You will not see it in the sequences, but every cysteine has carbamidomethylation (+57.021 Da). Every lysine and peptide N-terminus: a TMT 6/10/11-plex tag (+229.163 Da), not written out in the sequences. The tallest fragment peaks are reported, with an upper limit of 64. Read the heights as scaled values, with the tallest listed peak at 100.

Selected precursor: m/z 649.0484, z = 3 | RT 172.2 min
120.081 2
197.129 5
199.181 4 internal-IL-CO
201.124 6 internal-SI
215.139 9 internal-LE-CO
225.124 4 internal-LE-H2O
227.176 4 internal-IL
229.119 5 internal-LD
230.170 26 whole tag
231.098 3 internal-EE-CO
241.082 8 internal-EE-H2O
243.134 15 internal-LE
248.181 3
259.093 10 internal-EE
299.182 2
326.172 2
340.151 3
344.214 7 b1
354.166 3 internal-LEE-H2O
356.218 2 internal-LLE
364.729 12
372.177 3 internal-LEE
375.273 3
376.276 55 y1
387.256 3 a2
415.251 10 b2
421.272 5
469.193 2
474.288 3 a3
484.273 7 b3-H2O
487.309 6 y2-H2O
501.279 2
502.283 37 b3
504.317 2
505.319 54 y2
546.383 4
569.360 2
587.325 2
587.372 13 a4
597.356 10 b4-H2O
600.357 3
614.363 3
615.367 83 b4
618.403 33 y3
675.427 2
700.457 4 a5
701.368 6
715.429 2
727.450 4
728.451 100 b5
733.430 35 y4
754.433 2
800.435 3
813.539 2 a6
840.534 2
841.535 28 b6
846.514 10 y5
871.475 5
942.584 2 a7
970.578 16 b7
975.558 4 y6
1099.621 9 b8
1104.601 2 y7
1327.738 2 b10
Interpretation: NASILLEELDLEK
Probability: 0.99
Modified residues: only the fixed ones; Molecular formula: C81[13C]8H151N17[15N]2O28; Calculated monoisotopic mass: 1944.1185 Da; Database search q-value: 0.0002; Protein's organism: Homo sapiens; Order not shown by the fragments: none

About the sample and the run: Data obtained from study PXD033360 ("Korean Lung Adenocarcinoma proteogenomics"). Organism of origin: Homo sapiens. Sample details: material: lung tissue; clinical group: never-smoker lung adenocarcinoma without EGFR or ALK alteration; extract: tryptic peptides, high-pH reversed-phase fraction, global proteome; fraction: 16. Protein cleavage by trypsin. Instrument: Q Exactive, HCD.